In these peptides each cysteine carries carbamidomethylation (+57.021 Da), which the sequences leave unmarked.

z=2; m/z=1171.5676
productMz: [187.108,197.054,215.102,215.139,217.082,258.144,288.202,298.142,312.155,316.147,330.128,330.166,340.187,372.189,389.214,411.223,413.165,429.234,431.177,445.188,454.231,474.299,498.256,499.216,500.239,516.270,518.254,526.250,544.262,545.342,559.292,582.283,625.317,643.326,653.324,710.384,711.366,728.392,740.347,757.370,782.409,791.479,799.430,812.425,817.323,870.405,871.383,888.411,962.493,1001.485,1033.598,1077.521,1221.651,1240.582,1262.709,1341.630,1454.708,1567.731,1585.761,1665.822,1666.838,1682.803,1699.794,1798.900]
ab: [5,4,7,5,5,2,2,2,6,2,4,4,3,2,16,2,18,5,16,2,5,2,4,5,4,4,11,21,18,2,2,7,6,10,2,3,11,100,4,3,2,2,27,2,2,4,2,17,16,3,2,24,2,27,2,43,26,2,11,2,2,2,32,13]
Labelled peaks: 728.392 y6, 1341.630 y11, 1699.794 y14, 799.430 y7, 1240.582 y10, 1454.708 y12, 1077.521 y9, 526.250 b5-H2O, 544.262 b5, 413.165 b4-H2O, 888.411 b8, 962.493 y8, 431.177 b4, 389.214 y3, 518.254 y4, 1585.761 y13, 711.366 y6-NH3, 643.326 b6, 215.102 b2, 582.283 int. PIENQ, 312.155 int. DTL-H2O, 625.317 b6-H2O, 215.139 int. TL, 454.231 int. PIEN, 217.082 int. DT, 187.108 a2, 429.234 int. VDTL, 870.405 b8-H2O, 330.166 int. DTL, 740.347 b7-NH3, 330.128 b3, 1001.485 b9, 340.187 int. PIE, 757.370 b7, 710.384 y6-H2O, 782.409 y7-NH3, 871.383 b8-NH3, 411.223 int. APIE, 372.189 y3-NH3, 258.144 y2-NH3, 316.147 int. VDT, 1567.731 y13-H2O, 298.142 int. VDT-H2O
Interpretation: DVDTLVNMLTYDYAPIENQK
Confidence: confident, 99%
Modified residues: none
Formula: C103H160N24O36S
Monoisotopic mass: 2341.1148 Da
Precursor error: +2.5 ppm
Share of listed intensity explained: 89%
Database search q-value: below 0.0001
Source protein: Mannose-6-phosphate isomerase (SMACR_06928, A0A8S8ZS65)
Observed mass: 2341.121 Da
Order taken from the database: D1-V2, P15-I16, N18-K20

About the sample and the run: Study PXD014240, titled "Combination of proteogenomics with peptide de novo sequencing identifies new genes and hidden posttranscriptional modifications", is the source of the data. The sample originates from Sordaria macrospora. Sample conditions: strain: R19027 (wild type); genotype: wild type; genome: PRJNA391581; material: mycelium; time: 7 days; medium: BMM liquid medium; method: trypsin digestion, pH 8. The protease used was trypsin.